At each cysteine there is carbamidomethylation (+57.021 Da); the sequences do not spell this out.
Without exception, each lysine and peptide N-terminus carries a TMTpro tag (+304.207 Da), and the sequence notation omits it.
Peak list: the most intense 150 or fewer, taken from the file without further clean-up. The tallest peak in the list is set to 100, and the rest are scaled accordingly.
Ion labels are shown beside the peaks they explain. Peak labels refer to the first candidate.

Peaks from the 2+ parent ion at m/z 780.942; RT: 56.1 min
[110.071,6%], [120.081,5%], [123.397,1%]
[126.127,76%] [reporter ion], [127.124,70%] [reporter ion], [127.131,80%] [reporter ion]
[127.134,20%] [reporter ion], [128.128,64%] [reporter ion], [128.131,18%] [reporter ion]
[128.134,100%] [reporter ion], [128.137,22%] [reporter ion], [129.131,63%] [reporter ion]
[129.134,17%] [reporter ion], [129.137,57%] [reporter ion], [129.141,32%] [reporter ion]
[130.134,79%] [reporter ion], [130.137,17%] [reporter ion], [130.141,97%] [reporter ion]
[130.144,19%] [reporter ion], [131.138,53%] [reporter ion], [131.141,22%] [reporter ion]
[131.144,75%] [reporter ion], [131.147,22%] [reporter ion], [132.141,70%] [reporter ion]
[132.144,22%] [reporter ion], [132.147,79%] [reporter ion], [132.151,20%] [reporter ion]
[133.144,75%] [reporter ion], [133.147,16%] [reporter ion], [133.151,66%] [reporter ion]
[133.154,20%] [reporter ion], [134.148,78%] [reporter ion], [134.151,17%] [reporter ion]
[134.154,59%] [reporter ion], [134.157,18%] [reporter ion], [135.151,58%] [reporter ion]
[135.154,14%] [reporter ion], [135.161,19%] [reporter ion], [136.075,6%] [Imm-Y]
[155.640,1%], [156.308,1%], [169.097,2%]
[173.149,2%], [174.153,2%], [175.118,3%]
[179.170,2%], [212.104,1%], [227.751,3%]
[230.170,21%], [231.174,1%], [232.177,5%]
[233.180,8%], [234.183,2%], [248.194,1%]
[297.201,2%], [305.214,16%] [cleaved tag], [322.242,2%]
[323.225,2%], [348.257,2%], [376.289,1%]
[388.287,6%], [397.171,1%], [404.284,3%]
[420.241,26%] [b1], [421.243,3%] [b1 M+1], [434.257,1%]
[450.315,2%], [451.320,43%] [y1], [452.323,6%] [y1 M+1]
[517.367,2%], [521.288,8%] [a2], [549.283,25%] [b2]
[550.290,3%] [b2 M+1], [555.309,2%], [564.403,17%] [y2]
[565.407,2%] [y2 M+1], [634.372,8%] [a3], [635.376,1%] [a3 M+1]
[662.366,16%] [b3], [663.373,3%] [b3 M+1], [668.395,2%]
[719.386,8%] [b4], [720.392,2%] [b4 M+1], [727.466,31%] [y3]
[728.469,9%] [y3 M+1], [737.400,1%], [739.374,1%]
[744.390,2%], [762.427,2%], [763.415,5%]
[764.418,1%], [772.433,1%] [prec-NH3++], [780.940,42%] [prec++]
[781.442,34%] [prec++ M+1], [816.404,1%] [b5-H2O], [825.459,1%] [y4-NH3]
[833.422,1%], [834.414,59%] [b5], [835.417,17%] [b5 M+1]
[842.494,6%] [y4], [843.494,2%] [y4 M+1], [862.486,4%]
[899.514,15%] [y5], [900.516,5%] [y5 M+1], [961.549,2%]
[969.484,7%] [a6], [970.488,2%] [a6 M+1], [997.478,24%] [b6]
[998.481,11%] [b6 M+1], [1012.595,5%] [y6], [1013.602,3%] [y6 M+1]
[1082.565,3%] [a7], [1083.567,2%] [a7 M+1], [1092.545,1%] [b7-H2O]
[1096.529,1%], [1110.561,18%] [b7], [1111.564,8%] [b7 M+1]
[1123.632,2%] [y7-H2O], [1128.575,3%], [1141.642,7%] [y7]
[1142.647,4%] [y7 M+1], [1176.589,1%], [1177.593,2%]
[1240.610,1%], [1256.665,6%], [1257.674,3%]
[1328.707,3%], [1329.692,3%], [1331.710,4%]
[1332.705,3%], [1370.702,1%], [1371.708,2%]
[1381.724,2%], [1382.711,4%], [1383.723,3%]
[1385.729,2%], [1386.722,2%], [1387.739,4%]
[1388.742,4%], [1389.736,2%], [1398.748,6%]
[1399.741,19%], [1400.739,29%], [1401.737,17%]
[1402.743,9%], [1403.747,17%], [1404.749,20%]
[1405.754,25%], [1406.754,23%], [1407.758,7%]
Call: DELGDYLK
Certainty: very high, 99%
Not ruled out: none
Modified residues: only the fixed ones; Monoisotopic mass: 1559.8692 Da; Share of listed intensity explained: 86%; Protein: Large ribosomal subunit protein mL46 (MRPL46, Q9H2W6); Residues: 258-265; Protein's organism: Homo sapiens; Precursor neutral mass: 1559.869 Da

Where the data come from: Sampled organism(s): Homo sapiens. Experimental condition: material: cells. The peptides result from digestion with trypsin. Which fragmentation method? HCD.